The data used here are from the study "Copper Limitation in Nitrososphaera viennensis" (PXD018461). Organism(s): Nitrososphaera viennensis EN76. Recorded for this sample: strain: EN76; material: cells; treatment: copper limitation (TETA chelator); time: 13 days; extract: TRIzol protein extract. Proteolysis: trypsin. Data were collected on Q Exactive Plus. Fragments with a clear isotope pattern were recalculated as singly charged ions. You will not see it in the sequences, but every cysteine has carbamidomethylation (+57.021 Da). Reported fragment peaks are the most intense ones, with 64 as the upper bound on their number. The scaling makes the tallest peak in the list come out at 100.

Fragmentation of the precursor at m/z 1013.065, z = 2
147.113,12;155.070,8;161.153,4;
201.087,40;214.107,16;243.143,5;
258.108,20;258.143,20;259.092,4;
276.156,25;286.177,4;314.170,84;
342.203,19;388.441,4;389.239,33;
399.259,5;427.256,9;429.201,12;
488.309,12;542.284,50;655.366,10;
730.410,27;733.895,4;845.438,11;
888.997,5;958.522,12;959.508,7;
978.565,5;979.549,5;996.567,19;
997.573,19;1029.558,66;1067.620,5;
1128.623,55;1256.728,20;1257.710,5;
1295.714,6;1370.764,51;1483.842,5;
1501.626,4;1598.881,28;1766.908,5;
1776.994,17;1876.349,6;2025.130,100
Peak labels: y1 147.113 | b2 201.087 | internal-NK 243.143 | y2-H2O 258.143 | y2 276.156 | a3 286.177 | b3 314.170 | internal-IID 342.203 | y3 389.239 | a4 399.259 | b4 427.256 | y4 488.309 | b5 542.284 | b6 655.366 | y7 730.410 | b14 2+ 733.895 | y8 845.438 | y9 958.522 | b9-H2O 978.565 | b9-NH3 979.549 | b9 996.567 | b9 isotope 997.573 | y10 1029.558 | b10 1067.620 | y11 1128.623 | y12 1256.728 | b12 1295.714 | y13 1370.764 | y14 1483.842 | y15 1598.881 | prec 2025.130
Hits:
1. AEIIDINKVALDNGAVLEK: 99%
Mods: none
Chemical formula: C89H153N23O30
Calculated mass: 2024.1154 Da
Matched intensity: 87%
Bonds covered: 16 of 18
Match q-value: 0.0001
Neutral mass: 2024.115 Da
Order taken from the database: A1-E2, N13-G14